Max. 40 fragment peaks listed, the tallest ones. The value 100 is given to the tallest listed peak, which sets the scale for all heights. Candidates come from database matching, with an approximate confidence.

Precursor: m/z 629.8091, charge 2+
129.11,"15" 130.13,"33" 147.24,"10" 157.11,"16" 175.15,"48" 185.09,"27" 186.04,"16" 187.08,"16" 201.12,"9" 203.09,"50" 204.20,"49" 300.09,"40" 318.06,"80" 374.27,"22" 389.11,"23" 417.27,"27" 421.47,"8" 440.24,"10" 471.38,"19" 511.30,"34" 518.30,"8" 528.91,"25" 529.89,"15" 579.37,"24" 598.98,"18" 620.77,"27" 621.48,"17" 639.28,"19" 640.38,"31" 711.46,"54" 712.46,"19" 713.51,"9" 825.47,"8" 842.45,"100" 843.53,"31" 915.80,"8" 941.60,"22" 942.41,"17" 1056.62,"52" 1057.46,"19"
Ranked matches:
- TTDVMAEHGIGK (prob. 99%)
Modified residues: none | Error: +1.0 ppm | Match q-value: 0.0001 | Observed mass: 1257.604 Da
Peaks accounted for: y8 (842.45), b3 (318.06), y7 (711.46), y10 (1056.62), b2 (203.09), y2 (204.20), a2 (175.15), b3-H2O (300.09), y5 (511.30), y1-NH3 (130.13), y6 (640.38), y8 13C (843.53), b2-H2O (185.09), prec-H2O 2+ (620.77), b4 (417.27), y10 2+ (528.91), y11 2+ (579.37), y4 (374.27), y9 (941.60), y7 13C (712.46), y10 13C (1057.46), y9 2+ (471.38), y2-NH3 (187.08), y1-H2O (129.11), y1 (147.24), y8-NH3 (825.47)

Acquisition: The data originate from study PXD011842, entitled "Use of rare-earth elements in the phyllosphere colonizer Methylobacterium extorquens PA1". The origin of the sample is Methylorubrum extorquens PA1. Conditions of this sample: strain: PA1; material: bacterial cells; setting: in planta (Arabidopsis thaliana phyllosphere). Protease used: trypsin. Measured on Orbitrap Fusion (HCD). MS2 resolution: low (0.5 m/z tolerance).